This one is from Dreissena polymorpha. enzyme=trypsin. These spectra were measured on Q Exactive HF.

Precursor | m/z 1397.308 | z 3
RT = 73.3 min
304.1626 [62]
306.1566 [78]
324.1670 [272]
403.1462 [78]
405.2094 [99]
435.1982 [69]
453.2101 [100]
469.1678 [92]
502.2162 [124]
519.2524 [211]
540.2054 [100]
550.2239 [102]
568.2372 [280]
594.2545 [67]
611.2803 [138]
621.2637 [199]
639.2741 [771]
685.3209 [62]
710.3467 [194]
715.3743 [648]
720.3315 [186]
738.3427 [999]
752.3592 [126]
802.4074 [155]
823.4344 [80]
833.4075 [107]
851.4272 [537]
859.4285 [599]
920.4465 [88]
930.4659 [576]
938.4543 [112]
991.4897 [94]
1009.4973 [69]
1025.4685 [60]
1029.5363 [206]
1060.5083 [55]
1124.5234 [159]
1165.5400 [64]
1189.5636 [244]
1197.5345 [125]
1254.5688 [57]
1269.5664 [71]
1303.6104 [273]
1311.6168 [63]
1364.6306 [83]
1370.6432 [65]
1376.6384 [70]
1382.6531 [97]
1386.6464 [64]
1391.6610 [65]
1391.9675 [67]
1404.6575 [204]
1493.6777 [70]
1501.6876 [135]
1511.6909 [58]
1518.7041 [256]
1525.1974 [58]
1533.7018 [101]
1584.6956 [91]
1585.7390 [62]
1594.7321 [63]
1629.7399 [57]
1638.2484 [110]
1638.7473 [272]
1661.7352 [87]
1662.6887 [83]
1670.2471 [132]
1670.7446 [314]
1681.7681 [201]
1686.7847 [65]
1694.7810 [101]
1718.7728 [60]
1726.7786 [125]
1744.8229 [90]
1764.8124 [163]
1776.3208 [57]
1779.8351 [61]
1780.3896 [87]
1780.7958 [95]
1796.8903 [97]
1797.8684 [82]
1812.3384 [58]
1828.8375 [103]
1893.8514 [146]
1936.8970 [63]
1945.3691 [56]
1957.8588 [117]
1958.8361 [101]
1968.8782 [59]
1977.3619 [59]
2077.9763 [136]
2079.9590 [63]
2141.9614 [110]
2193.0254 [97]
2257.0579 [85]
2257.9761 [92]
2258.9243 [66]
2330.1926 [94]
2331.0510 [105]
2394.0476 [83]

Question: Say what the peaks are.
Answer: y2 +ER at 304.1626, y3 +T at 405.2094, y4 +N at 519.2524, y6 +PV at 715.3743, y7 +S at 802.4074, y8 +G at 859.4285, y9 +A at 930.4659, y10 +V at 1029.5363, y11 +C[Carbamidomethyl] at 1189.5636, y12 +N at 1303.6104, y13 +T at 1404.6575, y14 +N at 1518.7041, y15 +Y at 1681.7681, y17 +EM[Oxidation] at 1957.8588, y19 +AL at 2141.9614, y21 +HD at 2394.0476, y21^2 at 1197.5345, y28^2 at 1533.7018, y31^2 +SAD at 1670.2471, y32^2 +I at 1726.7786, y33^2 +V at 1776.3208, b3 +VHS at 324.1670, b4 +E at 453.2101, b5 +D at 568.2372, b6 +A at 639.2741, b7 +V at 738.3427, b8 +I at 851.4272, b9 +S at 938.4543, b10 +A at 1009.4973, b11 +D at 1124.5234, b21^2 at 1060.5083, y13-H2O at 1386.6464, y17-CH4SO at 1893.8514, y19-CH4SO at 2077.9763, y28-NH3^2 at 1525.1974, y31-CH4SO^2 at 1638.2484, y31-NH3^2 at 1661.7352, y37-NH3^2 at 1968.8782, b3-H2O at 306.1566, b4-H2O at 435.1982, b5-H2O at 550.2239, b6-H2O at 621.2637, b7-H2O at 720.3315, b9-H2O at 920.4465, b10-H2O at 991.4897, b18-NH3 at 1779.8351, a6 at 611.2803, a7 at 710.3467, a8 at 823.4344, SEDA internal at 403.1462, HSED internal at 469.1678, y31-CH4SO^2 13C at 1638.7473, y31^2 13C at 1670.7446

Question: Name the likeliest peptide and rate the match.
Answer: VHSEDAVISADSSTGQVIHDALEM[Oxidation]YNTNC[Carbamidomethyl]VAGSPVNTER
ID confidence: 98%

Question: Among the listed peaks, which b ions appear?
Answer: b3, b4, b5, b6, b7, b8, b9, b10, b11 and b21.

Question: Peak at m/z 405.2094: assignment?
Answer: Ion y3 is the peak at m/z 405.2094: the last 3 residues (TER), charge 1+.